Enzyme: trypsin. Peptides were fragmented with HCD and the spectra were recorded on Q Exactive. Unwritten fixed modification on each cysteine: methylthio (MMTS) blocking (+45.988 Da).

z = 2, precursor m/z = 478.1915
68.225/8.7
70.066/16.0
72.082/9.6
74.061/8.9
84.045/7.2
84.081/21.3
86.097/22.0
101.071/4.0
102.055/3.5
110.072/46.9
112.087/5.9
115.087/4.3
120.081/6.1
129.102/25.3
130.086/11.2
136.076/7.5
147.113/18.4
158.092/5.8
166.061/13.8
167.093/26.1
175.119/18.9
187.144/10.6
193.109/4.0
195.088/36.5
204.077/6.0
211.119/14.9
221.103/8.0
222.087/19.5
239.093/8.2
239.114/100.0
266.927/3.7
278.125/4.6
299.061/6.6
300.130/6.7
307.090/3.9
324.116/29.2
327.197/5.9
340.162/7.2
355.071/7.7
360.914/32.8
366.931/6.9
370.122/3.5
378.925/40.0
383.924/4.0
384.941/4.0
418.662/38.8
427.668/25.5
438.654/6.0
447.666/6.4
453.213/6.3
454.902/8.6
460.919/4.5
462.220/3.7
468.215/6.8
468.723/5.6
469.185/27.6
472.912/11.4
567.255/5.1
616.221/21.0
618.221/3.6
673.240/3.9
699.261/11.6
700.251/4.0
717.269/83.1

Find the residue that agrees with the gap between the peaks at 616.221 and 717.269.
The two peaks differ by 101.048; this matches threonine (T), residue mass 101.048.

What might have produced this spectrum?
THTYECR [99%]

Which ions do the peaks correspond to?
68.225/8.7 unknown
70.066/16.0 unknown
72.082/9.6 unknown
74.061/8.9 a1
84.045/7.2 imm E-H2O
84.081/21.3 unknown
86.097/22.0 unknown
101.071/4.0 unknown
102.055/3.5 imm E
110.072/46.9 imm H
112.087/5.9 imm R-NH3
115.087/4.3 unknown
120.081/6.1 unknown
129.102/25.3 unknown
130.086/11.2 unknown
136.076/7.5 imm Y
147.113/18.4 unknown
158.092/5.8 y1-NH3
166.061/13.8 unknown
167.093/26.1 unknown
175.119/18.9 y1
187.144/10.6 unknown
193.109/4.0 unknown
195.088/36.5 unknown
204.077/6.0 unknown
211.119/14.9 a2
221.103/8.0 b2-H2O
222.087/19.5 unknown
239.093/8.2 unknown
239.114/100.0 b2
266.927/3.7 unknown
278.125/4.6 unknown
299.061/6.6 unknown
300.130/6.7 unknown
307.090/3.9 y2-NH3
324.116/29.2 y2
327.197/5.9 unknown
340.162/7.2 b3
355.071/7.7 unknown
360.914/32.8 unknown
366.931/6.9 unknown
370.122/3.5 unknown
378.925/40.0 unknown
383.924/4.0 unknown
384.941/4.0 unknown
418.662/38.8 y6-H2O 2+
427.668/25.5 y6 2+
438.654/6.0 unknown
447.666/6.4 unknown
453.213/6.3 unknown
454.902/8.6 unknown
460.919/4.5 unknown
462.220/3.7 unknown
468.215/6.8 unknown
468.723/5.6 unknown
469.185/27.6 p-H2O 2+
472.912/11.4 unknown
567.255/5.1 unknown
616.221/21.0 y4
618.221/3.6 unknown
673.240/3.9 unknown
699.261/11.6 y5-H2O
700.251/4.0 unknown
717.269/83.1 y5

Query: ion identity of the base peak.
The m/z 239.114 peak is b2, meaning the first 2 residues (TH), charge 1+.

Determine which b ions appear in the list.
b2 and b3.

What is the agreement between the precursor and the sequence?
The error is -0.3 ppm relative to the theoretical m/z of 478.1917.